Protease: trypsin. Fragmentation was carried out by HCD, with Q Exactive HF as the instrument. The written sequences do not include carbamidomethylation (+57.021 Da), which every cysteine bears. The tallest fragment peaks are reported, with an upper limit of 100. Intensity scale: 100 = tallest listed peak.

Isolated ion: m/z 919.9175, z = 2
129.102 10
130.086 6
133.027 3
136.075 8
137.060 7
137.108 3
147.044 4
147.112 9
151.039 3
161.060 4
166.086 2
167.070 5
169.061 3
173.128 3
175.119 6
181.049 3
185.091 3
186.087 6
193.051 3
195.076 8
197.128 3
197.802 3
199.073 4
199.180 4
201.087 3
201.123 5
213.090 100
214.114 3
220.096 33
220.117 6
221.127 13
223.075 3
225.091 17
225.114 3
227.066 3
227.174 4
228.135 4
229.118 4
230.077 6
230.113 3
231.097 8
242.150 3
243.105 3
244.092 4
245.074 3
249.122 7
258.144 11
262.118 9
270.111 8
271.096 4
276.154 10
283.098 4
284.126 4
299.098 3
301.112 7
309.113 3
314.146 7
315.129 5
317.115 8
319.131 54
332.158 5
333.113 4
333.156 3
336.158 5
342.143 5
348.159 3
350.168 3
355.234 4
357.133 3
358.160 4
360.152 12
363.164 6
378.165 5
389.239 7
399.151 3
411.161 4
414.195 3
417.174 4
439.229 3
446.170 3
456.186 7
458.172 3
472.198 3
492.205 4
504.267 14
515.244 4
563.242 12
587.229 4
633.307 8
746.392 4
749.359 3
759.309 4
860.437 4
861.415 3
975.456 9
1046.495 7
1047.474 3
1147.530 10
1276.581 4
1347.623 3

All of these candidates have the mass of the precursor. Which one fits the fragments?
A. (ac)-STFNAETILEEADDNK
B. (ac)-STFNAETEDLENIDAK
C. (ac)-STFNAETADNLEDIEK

Pick C, (ac)-STFNAETADNLEDIEK.

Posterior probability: 99%
Fragment matches:
y1 147.11
y2 276.15
y3 389.24
y4 504.27
y5 633.31
y6 746.39
y7 860.44
y8 975.46
y9 1046.50
y10 1147.53
y11 1276.58
y12 1347.62
b2 231.10
b3 378.17
b4 492.21
b5 563.24
y1-H2O 129.10
y1-NH3 130.09
y2-H2O 258.14
y9-NH3++ 515.24
b2-H2O 213.09
b3-H2O 360.15
a3 350.17
int(ADN) 301.11
int(NAE) 315.13
int(FNA) 333.16
int(LED) 358.16
int(TFN) 363.16
int(ADNL) 414.20